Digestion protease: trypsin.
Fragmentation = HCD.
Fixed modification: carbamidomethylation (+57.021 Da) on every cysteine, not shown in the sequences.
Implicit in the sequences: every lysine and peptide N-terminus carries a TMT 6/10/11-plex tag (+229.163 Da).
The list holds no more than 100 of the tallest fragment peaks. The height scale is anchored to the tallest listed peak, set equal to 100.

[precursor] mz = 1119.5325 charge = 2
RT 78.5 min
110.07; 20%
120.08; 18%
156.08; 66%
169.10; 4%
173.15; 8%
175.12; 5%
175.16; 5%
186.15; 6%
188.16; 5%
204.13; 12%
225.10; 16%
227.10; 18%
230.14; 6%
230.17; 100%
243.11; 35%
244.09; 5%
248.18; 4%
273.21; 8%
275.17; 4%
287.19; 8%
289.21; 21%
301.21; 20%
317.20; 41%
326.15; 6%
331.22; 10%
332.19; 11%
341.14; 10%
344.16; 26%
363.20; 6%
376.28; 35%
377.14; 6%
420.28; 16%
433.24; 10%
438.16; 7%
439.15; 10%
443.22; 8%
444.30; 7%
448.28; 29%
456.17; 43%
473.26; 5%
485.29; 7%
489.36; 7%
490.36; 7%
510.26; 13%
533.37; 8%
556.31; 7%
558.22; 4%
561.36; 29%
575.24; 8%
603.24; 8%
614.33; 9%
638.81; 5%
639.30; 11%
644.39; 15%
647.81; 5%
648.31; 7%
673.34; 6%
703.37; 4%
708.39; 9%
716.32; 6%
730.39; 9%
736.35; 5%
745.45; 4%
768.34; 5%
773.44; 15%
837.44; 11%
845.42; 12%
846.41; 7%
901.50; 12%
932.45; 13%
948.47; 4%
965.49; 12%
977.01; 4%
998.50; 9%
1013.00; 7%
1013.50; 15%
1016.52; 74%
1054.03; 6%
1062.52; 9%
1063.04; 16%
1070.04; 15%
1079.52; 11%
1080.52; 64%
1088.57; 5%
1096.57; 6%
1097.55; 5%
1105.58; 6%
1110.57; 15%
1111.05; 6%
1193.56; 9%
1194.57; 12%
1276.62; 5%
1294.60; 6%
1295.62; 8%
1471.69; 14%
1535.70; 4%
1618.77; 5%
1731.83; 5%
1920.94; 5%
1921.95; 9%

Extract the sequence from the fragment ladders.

From precursor m/z 1119.5325 and charge 2+, the neutral mass comes to 2237.050 Da.

Beginning at water plus a proton (19.018), read the y ions from the C-terminus:
y1 156.08: +137.06 = H
y2 243.11: +87.03 = S
y3 344.16: +101.05 = T
y4 443.22: +99.06 = V
y5 556.31: +113.09 = L/I
y6 703.37: +147.06 = F
y8 932.45: +229.08 = a gap that fits D + N (order open)
MH+ exceeds the last y ion by 1305.61, corresponding to residues left unassigned

b series read N-terminus first; origin at a proton (1.007):
b1 301.21: +300.20 = A with the terminal +229.16
b2 448.28: +147.07 = F
b3 561.36: +113.08 = L/I
b4 708.39: +147.03 = M(+15.99)
b5 837.44: +129.05 = E
b6 965.49: +128.05 = Q
b7 1080.52: +115.03 = D

Across the two ladders, b 1080.52 to the complement of y 932.45: 226.10 = a gap that fits E + P (order open)

So far the sequence reads AFLM(+15.99)EQD{226.10}{229.08}FLVTSH, with masses in place of the unread parts. Read L as L or I.

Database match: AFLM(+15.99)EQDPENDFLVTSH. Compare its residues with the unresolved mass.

Gap 226.10 -> PE (226.095)
Gap 229.08 -> ND (229.070)
Whole peptide: calculated 2237.051 Da, measured 2237.050.

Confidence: almost certain, 99%
Marked peaks: 110.07: immonium H, 120.08: immonium F, 156.08: y1, 225.10: y2-H2O, 230.17: tag ion, 243.11: y2, 273.21: a1, 301.21: b1, 326.15: y3-H2O, 341.14: internal-QDP, 344.16: y3, 377.14: internal-NDF, 420.28: a2, 443.22: y4, 448.28: b2, 456.17: internal-DPEN, 533.37: a3, 556.31: y5, 561.36: b3, 603.24: internal-PENDF, 644.39: b4-CH4SO, 703.37: y6, 708.39: b4, 716.32: internal-PENDFL, 773.44: b5-CH4SO, 837.44: b5, 901.50: b6-CH4SO, 932.45: y8, 948.47: b6-NH3, 965.49: b6, 1016.52: b7-CH4SO, 1062.52: b7-H2O, 1080.52: b7, 1471.69: b11-CH4SO